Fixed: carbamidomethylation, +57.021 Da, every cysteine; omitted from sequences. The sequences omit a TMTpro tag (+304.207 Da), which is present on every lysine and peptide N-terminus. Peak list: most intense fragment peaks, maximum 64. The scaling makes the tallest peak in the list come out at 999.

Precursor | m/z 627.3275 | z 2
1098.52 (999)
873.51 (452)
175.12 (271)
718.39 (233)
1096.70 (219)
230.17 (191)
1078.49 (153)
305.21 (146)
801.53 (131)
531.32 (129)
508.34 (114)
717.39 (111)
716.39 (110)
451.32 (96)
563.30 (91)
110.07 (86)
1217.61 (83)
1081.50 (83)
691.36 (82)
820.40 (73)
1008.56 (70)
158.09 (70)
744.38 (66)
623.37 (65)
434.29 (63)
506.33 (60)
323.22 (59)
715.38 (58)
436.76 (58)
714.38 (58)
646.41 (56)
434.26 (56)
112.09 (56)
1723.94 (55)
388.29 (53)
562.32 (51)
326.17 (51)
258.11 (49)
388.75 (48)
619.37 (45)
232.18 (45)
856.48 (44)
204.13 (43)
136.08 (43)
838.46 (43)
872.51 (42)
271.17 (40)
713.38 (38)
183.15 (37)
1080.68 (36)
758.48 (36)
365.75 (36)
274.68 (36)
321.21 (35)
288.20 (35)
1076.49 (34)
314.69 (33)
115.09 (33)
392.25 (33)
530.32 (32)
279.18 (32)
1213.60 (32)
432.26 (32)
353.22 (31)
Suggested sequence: EQEMGSLR (confidence 90%)
Modified residues: only the fixed ones
Chemical formula: C45[13C]7H89N13[15N]2O18S
Monoisotopic mass: 1252.6406 Da
Backbone bonds with an ion: 6 of 7
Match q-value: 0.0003
Interpreted peaks:
y1 175.12
y2 288.20
y4 432.26
y5 563.30
y7 820.40
b1 434.26
b2 562.32
b3 691.36
y1-NH3 158.09
y2-NH3 271.17
immonium R-NH3 112.09
cleaved tag 305.21

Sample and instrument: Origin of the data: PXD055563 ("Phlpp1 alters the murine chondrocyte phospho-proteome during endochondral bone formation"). Biological source: Mus musculus. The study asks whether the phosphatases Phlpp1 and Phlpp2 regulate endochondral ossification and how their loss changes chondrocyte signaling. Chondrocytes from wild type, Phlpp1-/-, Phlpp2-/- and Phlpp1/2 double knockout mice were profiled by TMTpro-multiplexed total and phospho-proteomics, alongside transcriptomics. Recorded for this sample: material: chondrocytes; extract: total protein (unenriched); fraction: 01. Protein cleavage by trypsin. Measured on Orbitrap Fusion Lumos.